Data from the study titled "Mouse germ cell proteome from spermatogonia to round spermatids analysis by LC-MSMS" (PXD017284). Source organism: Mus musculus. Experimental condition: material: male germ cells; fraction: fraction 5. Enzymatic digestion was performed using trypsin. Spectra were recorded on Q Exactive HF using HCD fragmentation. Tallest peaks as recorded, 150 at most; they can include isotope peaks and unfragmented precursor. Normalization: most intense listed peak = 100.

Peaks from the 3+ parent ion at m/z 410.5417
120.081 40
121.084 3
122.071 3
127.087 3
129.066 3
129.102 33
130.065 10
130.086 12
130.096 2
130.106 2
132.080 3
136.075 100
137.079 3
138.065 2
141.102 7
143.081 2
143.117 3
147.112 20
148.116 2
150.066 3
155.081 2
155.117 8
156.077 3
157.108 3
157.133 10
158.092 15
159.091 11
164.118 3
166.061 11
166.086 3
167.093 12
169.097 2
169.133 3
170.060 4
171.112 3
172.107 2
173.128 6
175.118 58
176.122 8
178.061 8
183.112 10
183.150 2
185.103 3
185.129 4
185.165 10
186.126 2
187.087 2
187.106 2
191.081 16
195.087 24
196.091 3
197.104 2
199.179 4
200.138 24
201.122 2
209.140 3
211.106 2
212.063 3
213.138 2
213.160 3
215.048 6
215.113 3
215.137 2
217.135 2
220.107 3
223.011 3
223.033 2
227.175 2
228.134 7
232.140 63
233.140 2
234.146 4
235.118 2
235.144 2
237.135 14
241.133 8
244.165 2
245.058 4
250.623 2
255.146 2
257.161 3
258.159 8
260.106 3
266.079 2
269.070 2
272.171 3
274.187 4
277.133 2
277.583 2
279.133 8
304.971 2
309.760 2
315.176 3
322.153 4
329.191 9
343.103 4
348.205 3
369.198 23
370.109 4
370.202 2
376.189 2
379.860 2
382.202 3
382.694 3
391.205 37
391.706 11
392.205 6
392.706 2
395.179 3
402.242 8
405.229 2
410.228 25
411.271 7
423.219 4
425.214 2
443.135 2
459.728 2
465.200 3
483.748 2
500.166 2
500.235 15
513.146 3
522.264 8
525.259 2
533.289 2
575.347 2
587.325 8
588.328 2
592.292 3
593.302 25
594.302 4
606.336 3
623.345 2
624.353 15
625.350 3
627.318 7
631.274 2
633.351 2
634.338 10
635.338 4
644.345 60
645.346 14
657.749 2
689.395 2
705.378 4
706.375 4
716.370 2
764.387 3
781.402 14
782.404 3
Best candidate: YWVHGGQQVR
Confidence: 0.99
PTMs: none
Molecular formula: C56H80N18O14
Calculated mass: 1228.6101 Da
Mass error: -5.6 ppm
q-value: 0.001
From protein: Biotin--protein ligase (Hlcs, Q920N2)
Residues: 662-671
Organism: Mus musculus
Neutral mass: 1228.603 Da
Residues the ladder does not order: Y1-V3, G6-Q7
Peaks accounted for: Y immonium (136.08); Y immonium isotope (137.08); y1-H2O+ (157.11); y1-NH3+ (158.09); W immonium (159.09); y1+ (175.12); y1+ isotope (176.12); y2-NH3+ (257.16); y2+ (274.19); b5++ (322.15); y7-NH3++ (382.69); y7++ (391.21); y7++ isotope (391.71); y7++ 2nd isotope (392.21); y7++ 3rd isotope (392.71); y3+ (402.24); y5+ (587.33); y5+ isotope (588.33); y6-NH3+ (627.32); y6+ (644.35); y6+ isotope (645.35); y7+ (781.40); y7+ isotope (782.40)